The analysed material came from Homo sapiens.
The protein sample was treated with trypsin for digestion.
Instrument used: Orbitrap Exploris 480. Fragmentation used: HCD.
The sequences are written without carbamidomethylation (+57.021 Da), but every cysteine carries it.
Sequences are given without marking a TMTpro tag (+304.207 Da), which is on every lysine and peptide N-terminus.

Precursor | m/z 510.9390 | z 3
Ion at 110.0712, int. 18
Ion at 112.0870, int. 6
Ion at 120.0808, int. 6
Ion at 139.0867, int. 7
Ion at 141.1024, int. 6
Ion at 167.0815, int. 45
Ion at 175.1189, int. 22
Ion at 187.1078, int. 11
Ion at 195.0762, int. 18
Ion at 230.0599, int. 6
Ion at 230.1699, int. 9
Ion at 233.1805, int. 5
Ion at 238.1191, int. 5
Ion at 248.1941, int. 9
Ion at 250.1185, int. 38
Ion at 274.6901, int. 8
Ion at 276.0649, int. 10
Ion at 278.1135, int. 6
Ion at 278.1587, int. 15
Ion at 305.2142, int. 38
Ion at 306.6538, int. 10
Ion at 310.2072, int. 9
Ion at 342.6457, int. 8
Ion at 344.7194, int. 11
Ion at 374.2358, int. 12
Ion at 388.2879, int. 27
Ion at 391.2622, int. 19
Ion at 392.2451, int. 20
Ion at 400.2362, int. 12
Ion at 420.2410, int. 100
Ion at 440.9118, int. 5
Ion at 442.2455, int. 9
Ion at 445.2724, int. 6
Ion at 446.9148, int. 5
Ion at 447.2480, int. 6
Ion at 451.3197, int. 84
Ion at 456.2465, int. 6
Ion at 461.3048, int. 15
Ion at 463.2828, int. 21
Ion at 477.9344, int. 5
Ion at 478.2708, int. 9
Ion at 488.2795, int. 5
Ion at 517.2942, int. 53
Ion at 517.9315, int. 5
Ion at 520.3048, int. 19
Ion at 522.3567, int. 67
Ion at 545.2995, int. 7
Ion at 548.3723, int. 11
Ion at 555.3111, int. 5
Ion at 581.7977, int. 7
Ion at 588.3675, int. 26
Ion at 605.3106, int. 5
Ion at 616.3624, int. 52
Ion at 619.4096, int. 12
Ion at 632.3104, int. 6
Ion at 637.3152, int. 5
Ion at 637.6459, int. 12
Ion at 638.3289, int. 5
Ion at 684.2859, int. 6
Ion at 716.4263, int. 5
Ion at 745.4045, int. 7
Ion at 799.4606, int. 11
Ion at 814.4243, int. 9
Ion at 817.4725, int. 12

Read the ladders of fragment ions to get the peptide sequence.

The precursor is at m/z 510.9390, its charge is 3+, and its neutral mass is 1529.795 Da.

y series, C-terminal residue first, counted from water plus a proton (19.018):
y1 451.3197: +432.3019 = K(+304.21)
y2 522.3567: +71.0370 = A
y3 619.4096: +97.0529 = P
Mass difference, last y ion to MH+: 911.39 = a gap that this step does not resolve

Series: b; read from: N-terminus; start: a proton (1.007):
b1 420.2410: +419.2337 = D with the terminal +304.21
b2 517.2942: +97.0532 = P
b3 616.3624: +99.0682 = V
b4 745.4045: +129.0421 = E

Given the precursor mass, the b ion at 745.4045 and the y ion at 619.4096 break bonds that are 167.00 apart: S(+79.97)

The spectrum matches DPVES[+79.9663]PAK, whose calculated mass is 1529.799 Da.

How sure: almost certain, 99%
Ion assignments: 305.2142: whole tag | 310.2072: y3 2+ | 344.7194: y4-H3PO4 2+ | 392.2451: a1 | 420.2410: b1 | 451.3197: y1 | 517.2942: b2 | 522.3567: y2 | 588.3675: a3 | 616.3624: b3 | 619.4096: y3 | 745.4045: b4 | 814.4243: b5-H3PO4 | 817.4725: y5-H3PO4